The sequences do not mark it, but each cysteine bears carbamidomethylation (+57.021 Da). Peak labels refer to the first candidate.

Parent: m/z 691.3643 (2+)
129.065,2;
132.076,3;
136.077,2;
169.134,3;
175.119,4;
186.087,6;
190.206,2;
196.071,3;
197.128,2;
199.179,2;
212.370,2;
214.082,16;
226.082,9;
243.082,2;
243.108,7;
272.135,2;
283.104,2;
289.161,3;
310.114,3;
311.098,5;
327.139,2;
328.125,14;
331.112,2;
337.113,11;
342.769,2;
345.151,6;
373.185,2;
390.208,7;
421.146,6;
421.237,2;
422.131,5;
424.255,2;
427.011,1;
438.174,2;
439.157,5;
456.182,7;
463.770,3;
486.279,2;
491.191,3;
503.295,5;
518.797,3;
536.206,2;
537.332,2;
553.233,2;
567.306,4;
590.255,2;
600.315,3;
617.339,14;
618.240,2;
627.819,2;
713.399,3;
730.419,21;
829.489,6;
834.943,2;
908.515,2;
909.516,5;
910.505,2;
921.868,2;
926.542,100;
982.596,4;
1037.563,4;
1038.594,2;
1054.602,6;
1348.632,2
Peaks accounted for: 175.119: y1 +R; 289.161: y2 +N; 390.208: y3 +T; 503.295: y4 +I; 617.339: y5 +N; 730.419: y6 +L; 829.489: y7 +V; 926.542: y8 +P; 463.770: y8^2; 1054.602: y9 +Q; 214.082: b2 +(fo)-GQ; 328.125: b3 +N; 456.182: b4 +Q; 553.233: b5 +P; 272.135: y2-17; 373.185: y3-17; 600.315: y5-17; 713.399: y6-17; 909.516: y8-17; 1037.563: y9-17; 518.797: y9-18^2; 196.071: b2-18; 310.114: b3-18; 311.098: b3-17; 438.174: b4-18; 439.157: b4-17; 536.206: b5-17; 186.087: a2; 169.134: internal-PV-28; 197.128: internal-PV; 243.108: internal-QN; 424.255: internal-PVLN
Candidates: {"(fo)-GQNQPVLNITNR": "80%"}
Neutral mass: 1380.714 Da

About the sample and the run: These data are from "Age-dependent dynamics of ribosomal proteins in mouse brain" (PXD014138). Sampled organism(s): Mus musculus. Experimental condition: strain: CD-1 IGS. Proteolysis was carried out with trypsin. Tandem mass spectra were obtained on Orbitrap Fusion.